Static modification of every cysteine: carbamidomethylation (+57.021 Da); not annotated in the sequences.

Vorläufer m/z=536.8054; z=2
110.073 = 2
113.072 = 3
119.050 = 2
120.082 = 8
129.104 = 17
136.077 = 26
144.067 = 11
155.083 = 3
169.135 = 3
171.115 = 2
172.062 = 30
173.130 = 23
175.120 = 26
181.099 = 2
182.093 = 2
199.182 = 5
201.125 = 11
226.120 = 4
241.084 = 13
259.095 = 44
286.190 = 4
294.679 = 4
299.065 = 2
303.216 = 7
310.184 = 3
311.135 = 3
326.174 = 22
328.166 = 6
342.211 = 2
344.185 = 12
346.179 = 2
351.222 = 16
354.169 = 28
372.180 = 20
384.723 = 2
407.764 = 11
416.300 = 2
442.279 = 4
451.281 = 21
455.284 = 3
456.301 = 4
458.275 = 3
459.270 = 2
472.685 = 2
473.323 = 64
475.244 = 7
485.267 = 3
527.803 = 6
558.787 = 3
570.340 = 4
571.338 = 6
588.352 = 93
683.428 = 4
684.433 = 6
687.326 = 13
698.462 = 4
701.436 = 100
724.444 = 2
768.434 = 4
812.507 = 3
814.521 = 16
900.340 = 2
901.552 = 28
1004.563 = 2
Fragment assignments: {"y1": 175.120, "y2": 303.216, "y3": 416.300, "y4": 473.323, "y5": 588.352, "y5++": 294.679, "y6": 701.436, "y6++": 351.222, "y7": 814.521, "y7++": 407.764, "y8": 901.552, "y8++": 451.281, "b1": 172.062, "b2": 259.095, "b3": 372.180, "b4": 485.267, "y2-NH3": 286.190, "y4-NH3": 456.301, "y5-H2O": 570.340, "y6-H2O": 683.428, "y8-H2O++": 442.279, "b2-H2O": 241.084, "b3-H2O": 354.169, "a1": 144.067, "a3": 344.185, "precursor-H2O++": 527.803, "internal-GI": 171.115, "internal-SL-CO": 173.130, "internal-SL": 201.125}
Interpretation: (+42.01)-ESLIDGIKR (70%); else (+42.01)-ESILDGLKR (30%)
The I/L forms fit the peaks equally well.
Neutral mass: 1071.596 Da

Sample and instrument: Source organism: Homo sapiens. The digestion used trypsin. Precursor fragmentation: HCD.